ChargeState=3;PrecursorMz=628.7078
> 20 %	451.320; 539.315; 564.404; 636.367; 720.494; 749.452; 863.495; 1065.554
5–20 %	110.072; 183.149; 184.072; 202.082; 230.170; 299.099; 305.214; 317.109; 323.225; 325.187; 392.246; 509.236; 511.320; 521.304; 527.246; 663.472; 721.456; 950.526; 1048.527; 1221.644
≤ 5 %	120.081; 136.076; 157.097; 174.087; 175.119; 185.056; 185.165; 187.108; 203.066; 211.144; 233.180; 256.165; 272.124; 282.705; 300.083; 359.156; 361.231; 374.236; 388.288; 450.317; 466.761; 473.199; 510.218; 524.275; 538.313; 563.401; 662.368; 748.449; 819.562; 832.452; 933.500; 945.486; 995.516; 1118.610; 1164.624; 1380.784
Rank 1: [+304.2071]-SFPINSDVGVLK[+304.2071]
Chance of being right: 99%
Close rivals: none
Modifications: a TMTpro tag on the N-terminus and a TMTpro tag on K12
Calculated mass: 1883.1013 Da
Precursor error: +0.1 ppm
Share of listed intensity explained: 87%
Backbone bonds with an ion: 11 of 11
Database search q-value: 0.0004
From protein: Coatomer subunit delta (ARCN1, A0A9F2KUM3)
Species: Python bivittatus
Precursor neutral mass: 1883.102 Da
Residues the ladder does not order: none
Matched peaks:
ion	m/z
y1	451.320
y2	564.404
y2++	282.705
y3	663.472
y4	720.494
y5	819.562
b1	392.246
b2	539.315
b3	636.367
b4	749.452
b5	863.495
b6	950.526
b7	1065.554
b8	1164.624
b9	1221.644
b2-H2O	521.304
b6-NH3	933.500
b7-NH3	1048.527
a4	721.456
internal VG	157.097
internal NS-CO	174.087
internal PI-CO	183.149
internal NS-H2O	184.072
internal SD-H2O	185.056
internal NS	202.082
internal SD	203.066
internal PI	211.144
internal VGV	256.165
internal DVG	272.124
internal NSD-H2O	299.099
internal NSD	317.109
internal PIN	325.187
internal SDVG	359.156
internal PINSD	527.246
immonium F	120.081
whole tag	305.214

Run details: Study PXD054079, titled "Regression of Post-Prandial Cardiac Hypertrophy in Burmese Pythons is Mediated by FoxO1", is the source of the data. Origin (species): Python bivittatus. Experimental condition: material: heart ventricle tissue; mixed: pooled feeding timepoints (TMT multiplex). The proteins had been digested by trypsin. Spectra from Q Exactive HF-X. Multiply charged fragments may be listed at their singly charged m/z, since the data were charge-deconvoluted.